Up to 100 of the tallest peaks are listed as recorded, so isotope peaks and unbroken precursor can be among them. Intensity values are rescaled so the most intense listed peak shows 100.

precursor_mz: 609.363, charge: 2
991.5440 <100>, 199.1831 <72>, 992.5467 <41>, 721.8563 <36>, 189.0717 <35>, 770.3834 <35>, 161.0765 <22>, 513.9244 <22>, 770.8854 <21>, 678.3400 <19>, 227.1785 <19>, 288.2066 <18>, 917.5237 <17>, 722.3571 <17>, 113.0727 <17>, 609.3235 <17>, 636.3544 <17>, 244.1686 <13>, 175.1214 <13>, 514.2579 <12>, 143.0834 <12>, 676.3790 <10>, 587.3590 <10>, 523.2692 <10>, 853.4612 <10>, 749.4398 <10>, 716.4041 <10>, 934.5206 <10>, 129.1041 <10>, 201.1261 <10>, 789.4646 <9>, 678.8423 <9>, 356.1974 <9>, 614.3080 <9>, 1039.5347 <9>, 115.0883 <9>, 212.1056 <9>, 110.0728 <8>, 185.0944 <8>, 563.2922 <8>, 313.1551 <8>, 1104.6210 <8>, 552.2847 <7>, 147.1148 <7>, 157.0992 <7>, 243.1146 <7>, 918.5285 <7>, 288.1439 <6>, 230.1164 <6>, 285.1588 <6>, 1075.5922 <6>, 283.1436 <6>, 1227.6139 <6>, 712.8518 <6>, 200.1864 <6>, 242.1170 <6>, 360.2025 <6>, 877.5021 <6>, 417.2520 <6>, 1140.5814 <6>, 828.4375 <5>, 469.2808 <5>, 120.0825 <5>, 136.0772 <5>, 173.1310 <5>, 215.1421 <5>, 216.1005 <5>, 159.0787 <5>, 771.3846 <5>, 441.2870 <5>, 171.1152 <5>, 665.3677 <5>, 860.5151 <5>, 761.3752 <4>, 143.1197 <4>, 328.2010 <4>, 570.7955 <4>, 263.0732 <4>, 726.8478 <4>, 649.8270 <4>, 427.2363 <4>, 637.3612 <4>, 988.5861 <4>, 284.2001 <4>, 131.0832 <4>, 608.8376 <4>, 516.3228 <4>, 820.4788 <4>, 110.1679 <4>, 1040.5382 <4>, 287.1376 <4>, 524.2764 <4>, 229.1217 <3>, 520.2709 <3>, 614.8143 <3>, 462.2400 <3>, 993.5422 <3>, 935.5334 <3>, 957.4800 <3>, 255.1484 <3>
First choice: IIGGGAILYGQR
Match confidence: 0.99
Alternative assignments: nothing close
Calculated monoisotopic mass: 1216.6928 Da | Explained intensity: 34% | Bond coverage: 10 of 11 | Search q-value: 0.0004 | Measured neutral mass: 1216.711 Da | Order taken from the database: G10-Q11
Peak identities: y1 (175.1214), y3 (360.2025), y4 (523.2692), y5 (636.3544), y6 (749.4398), y7 (820.4788), y8 (877.5021), y9 (934.5206), y10 (991.5440), y11 (1104.6210), b2 (227.1785), b3 (284.2001), b6 (469.2808), a2 (199.1831), a6 (441.2870), internal IGGG (285.1588), internal LYGQ (462.2400), imm(Y) (136.0772), a2 isotope (200.1864), y4 isotope (524.2764), y5 isotope (637.3612), y10 isotope (992.5467), y10 2nd isotope (993.5422)

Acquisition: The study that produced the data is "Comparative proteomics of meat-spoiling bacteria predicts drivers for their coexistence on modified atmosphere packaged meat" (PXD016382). Proteins were subjected to digestion with trypsin. Spectra were acquired by HCD fragmentation; the instrument was Q Exactive HF-X.